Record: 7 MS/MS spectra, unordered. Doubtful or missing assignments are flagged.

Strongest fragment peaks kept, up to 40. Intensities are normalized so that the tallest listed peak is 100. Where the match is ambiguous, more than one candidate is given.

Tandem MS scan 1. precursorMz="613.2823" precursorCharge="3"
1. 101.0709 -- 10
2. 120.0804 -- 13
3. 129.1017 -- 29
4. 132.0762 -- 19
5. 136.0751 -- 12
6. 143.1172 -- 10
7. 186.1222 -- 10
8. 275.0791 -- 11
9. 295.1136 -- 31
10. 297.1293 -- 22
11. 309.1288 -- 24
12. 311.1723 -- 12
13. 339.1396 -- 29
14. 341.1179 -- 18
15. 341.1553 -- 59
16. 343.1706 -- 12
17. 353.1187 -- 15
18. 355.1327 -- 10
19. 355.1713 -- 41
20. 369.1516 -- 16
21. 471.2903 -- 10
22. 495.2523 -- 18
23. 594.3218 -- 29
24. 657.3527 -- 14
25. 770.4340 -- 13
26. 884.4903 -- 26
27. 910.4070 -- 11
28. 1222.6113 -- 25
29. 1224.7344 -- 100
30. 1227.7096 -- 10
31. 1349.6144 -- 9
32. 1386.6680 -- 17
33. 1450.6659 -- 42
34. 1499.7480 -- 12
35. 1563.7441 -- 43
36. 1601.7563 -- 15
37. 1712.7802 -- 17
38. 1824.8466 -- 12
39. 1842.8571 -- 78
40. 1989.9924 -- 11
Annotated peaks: {"1349.6144": "y11", "1450.6659": "y12", "1563.7441": "y13", "275.0791": "b2", "129.1017": "y1-H2O", "1386.6680": "y12-CH4SO", "120.0804": "imm(F)"}
What it could be:
#1 NC(cam)LTNFHGM(ox)DLTRDK, probability 60%

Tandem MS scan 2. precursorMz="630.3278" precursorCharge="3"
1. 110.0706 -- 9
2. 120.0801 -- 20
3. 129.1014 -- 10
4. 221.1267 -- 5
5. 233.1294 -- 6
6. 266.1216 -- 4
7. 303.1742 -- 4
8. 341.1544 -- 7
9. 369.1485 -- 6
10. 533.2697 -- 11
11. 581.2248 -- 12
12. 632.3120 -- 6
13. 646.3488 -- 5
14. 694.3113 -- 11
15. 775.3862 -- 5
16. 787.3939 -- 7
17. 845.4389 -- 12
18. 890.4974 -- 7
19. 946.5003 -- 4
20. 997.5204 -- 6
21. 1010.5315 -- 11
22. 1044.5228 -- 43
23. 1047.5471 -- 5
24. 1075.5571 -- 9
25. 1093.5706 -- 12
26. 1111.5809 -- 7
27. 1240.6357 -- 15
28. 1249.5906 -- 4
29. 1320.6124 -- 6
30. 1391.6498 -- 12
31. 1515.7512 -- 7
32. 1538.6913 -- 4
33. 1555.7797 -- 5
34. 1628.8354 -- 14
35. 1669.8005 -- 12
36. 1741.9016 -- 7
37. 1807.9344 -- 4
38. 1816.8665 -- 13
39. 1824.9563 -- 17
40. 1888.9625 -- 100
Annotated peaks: {"1044.5228": "y9", "1515.7512": "y13", "1628.8354": "y14", "845.4389": "b7", "1741.9016": "b15", "233.1294": "a2", "1888.9625": "precursor"}
What it could be:
#1 M(ox)ILKIDDIRKPGESEE, probability 90%
Modifications: oxidation on M1

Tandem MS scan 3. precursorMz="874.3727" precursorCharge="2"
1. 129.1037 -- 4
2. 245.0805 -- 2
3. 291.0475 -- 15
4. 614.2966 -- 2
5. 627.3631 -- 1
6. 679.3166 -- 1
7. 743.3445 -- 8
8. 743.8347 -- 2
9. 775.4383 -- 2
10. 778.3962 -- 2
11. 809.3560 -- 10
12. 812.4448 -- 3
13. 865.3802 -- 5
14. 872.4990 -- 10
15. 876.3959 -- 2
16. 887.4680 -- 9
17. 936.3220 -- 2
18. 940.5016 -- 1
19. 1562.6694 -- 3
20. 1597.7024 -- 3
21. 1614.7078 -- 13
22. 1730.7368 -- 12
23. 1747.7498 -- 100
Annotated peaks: {"936.3220": "y9", "1562.6694": "y16", "627.3631": "b6", "812.4448": "b9", "940.5016": "b11", "614.2966": "b14++", "743.3445": "b16++", "1614.7078": "b17", "245.0805": "y2-H2O", "1597.7024": "b17-NH3", "865.3802": "precursor-H2O++", "1747.7498": "precursor"}
What it could be:
#1 NAKKGQGGAGAGDDEEED, probability 90%
Modifications: none

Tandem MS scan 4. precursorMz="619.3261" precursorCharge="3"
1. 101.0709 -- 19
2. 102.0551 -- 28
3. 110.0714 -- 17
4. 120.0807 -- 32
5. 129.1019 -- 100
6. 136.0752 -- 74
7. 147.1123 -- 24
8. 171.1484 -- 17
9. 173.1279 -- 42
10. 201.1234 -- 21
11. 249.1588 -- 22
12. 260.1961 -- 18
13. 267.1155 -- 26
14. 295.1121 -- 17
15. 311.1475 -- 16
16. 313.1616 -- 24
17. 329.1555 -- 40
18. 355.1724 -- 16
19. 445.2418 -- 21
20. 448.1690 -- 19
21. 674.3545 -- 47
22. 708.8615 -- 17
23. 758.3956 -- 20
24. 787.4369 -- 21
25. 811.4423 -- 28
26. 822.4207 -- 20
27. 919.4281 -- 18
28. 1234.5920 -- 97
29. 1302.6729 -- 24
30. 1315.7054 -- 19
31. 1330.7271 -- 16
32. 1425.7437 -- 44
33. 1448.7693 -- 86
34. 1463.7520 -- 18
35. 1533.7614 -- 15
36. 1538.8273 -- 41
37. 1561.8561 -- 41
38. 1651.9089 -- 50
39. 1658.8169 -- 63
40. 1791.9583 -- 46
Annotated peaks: {"147.1123": "y1", "260.1961": "y2", "1448.7693": "y13", "1561.8561": "y14", "295.1121": "b2", "129.1019": "y1-H2O", "267.1155": "a2", "120.0807": "imm(F)"}
What it could be:
#1 M(ox)FIGGLSWDTTKKDLK, probability 90%
Modifications: oxidation on M1

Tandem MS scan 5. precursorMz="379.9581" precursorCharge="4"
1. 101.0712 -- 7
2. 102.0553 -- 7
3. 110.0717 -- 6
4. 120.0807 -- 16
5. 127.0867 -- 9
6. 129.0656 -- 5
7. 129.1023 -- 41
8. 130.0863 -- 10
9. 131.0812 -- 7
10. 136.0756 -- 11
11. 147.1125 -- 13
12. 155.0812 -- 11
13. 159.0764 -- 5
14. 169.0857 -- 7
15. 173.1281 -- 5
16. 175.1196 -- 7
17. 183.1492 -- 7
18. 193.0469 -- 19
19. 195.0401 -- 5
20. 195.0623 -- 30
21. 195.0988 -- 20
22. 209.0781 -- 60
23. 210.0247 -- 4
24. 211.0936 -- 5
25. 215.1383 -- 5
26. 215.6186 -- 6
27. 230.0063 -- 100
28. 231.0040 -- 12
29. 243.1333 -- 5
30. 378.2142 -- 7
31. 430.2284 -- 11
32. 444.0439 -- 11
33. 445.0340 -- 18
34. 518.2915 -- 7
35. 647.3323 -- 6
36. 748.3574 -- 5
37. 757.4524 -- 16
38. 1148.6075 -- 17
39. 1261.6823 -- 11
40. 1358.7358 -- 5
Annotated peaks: {"147.1125": "y1", "430.2284": "y4", "215.6186": "y4++", "748.3574": "y7", "1148.6075": "y11", "1261.6823": "y12", "1358.7358": "y13", "159.0764": "b2", "129.1023": "y1-H2O", "130.0863": "y1-NH3", "131.0812": "a2", "102.0553": "imm(E)", "120.0807": "imm(F)"}
What it could be:
#1 TGPLSGKKFGNPGEK, probability 90%
Modifications: none

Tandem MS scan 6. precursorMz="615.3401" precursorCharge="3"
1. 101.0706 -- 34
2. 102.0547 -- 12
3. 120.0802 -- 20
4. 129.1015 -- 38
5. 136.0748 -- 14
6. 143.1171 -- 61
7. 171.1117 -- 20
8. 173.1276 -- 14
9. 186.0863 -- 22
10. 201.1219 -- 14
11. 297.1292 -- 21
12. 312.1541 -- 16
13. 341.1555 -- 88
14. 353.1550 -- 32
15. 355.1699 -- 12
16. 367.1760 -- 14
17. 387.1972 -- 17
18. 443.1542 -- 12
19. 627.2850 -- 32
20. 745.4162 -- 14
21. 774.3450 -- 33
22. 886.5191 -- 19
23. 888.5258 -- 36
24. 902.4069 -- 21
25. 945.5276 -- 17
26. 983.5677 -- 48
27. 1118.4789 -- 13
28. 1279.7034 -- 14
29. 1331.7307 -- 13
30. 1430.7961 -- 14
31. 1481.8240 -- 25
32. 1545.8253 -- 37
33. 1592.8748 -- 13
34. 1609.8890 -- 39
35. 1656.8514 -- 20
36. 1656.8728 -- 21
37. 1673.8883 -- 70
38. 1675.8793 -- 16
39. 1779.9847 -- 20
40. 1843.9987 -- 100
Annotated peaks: {"1331.7307": "y12", "1430.7961": "y13", "1545.8253": "y14", "1673.8883": "y15", "171.1117": "b2", "129.1015": "y1-H2O", "1481.8240": "y14-CH4SO", "1609.8890": "y15-CH4SO", "1656.8728": "y15-NH3", "143.1171": "a2", "101.0706": "imm(Q)"}
What it could be:
#1 GLQDVLRTNLGPKGTM(ox)K, probability 90%
Modifications: oxidation on M16

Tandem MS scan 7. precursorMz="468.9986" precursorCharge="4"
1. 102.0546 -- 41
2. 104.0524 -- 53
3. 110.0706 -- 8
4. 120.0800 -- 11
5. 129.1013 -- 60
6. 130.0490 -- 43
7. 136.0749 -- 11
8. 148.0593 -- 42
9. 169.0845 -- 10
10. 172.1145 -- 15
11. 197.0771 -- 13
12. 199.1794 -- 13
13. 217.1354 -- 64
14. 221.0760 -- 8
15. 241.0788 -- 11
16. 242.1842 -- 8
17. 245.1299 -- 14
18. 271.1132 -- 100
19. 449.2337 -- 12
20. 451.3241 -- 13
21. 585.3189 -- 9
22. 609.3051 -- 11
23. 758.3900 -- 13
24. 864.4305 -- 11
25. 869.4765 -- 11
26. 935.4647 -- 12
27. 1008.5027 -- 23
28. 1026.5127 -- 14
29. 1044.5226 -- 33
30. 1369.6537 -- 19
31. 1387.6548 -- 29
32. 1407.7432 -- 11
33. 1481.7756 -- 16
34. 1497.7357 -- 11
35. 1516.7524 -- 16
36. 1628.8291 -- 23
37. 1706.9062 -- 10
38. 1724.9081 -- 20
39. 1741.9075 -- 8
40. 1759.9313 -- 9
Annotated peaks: {"148.0593": "y1", "1044.5226": "y9", "1387.6548": "y12", "1628.8291": "y14", "1741.9075": "y15", "245.1299": "b2", "130.0490": "y1-H2O", "1026.5127": "y9-H2O", "1369.6537": "y12-H2O", "1497.7357": "y13-H2O", "1724.9081": "y15-NH3", "217.1354": "a2", "242.1842": "int(LK)", "102.0546": "imm(E)", "104.0524": "imm(M)"}
What it could be:
#1 MILKIDDIRKPGESEE, probability 90%
Modifications: none

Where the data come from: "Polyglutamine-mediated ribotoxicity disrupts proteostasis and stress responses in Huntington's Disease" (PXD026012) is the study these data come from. Species in the dataset: Homo sapiens and Mus musculus. The study asks how polyglutamine-expanded huntingtin disrupts translation, leading to ribosome pausing, collisions and eIF5A depletion in Huntington's disease models. Proteomics was done on isolated polysomes, including RNase-digested polysomes, and on detergent-resistant aggregate fractions from HD mouse brain and cultured cells. Cleavage enzyme: trypsin. Fragment m/z values are singly charged equivalents where a charge could be assigned, and as recorded otherwise.